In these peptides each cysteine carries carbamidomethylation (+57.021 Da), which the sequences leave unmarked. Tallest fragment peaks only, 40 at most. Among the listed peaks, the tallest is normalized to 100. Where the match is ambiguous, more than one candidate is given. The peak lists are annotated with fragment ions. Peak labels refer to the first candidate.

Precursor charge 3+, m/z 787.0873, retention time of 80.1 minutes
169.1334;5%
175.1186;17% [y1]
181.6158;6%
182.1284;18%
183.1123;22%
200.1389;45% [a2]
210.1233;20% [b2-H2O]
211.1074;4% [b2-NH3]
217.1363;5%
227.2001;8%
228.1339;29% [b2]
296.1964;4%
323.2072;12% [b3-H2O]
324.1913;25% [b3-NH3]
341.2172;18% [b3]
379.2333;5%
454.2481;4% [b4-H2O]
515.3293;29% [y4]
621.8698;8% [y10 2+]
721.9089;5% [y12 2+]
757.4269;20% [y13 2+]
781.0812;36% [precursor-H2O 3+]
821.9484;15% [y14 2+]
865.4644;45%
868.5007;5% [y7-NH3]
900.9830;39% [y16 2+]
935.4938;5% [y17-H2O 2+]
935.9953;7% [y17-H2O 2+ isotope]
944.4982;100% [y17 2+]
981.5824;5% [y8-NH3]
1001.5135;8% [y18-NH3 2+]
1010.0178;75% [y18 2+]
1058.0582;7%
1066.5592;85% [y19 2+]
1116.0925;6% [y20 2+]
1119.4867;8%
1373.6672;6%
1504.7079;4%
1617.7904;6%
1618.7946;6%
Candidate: QVLMSASEAAEMILRVDNIIR, 0.99
Modified residues: none; Molecular formula: C100H175N29O32S2; Mass error: +0.1 ppm; Backbone bonds with an ion: 11 of 20; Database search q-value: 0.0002; Source protein: T-complex protein 1 subunit beta (CCT2, Q9W392); Taxon: Drosophila melanogaster

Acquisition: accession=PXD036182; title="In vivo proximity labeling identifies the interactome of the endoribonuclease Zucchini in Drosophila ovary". Derived from Drosophila melanogaster. Recorded for this sample: material: ovary; extract: streptavidin-enriched biotinylated peptides. Protein digestion was performed with trypsin. Instrument and fragmentation method: Orbitrap Eclipse, HCD.